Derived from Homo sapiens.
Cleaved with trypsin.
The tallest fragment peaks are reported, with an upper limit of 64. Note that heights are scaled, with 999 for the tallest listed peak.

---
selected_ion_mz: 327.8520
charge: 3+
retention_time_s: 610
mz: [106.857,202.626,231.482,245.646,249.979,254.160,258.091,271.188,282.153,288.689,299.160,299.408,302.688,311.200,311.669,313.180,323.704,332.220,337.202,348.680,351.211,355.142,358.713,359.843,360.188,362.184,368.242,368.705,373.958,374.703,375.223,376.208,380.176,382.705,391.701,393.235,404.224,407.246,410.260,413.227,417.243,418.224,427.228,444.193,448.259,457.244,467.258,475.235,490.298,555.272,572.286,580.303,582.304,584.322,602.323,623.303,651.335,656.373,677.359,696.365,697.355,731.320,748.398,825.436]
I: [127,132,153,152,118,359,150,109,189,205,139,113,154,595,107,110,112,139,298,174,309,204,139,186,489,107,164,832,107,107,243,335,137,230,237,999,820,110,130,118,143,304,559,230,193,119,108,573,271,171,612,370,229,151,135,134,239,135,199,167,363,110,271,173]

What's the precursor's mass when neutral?
With 1.00728 as the proton mass, (m/z − 1.00728) × 3 = 980.534 Da.

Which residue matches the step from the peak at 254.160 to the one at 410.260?
A residue mass of 156.101, that of arginine (R), matches the observed gap of 156.100.

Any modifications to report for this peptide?
The answer is yes: carbamidomethylation on C6.

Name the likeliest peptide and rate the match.
RPRPPC(cam)AK
How sure: 99%

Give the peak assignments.
475.235  y4
572.286  y5
825.436  y7
413.227  y7^2
254.160  b2
410.260  b3
302.688  b5^2
382.705  b6^2
418.224  b7^2
393.235  b3-17
490.298  b4-17
245.646  b4-17^2
355.142  int(PPC(cam))

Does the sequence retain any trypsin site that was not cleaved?
None present.

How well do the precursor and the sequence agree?
The mass error is +0.4 ppm, as the calculated m/z is 327.8519.

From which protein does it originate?
La-related protein 1 (LARP1, Q6PKG0), residues 55 to 62.

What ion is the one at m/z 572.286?
That peak, m/z 572.286, is y5: the last 5 residues (PPCAK), charge 1+.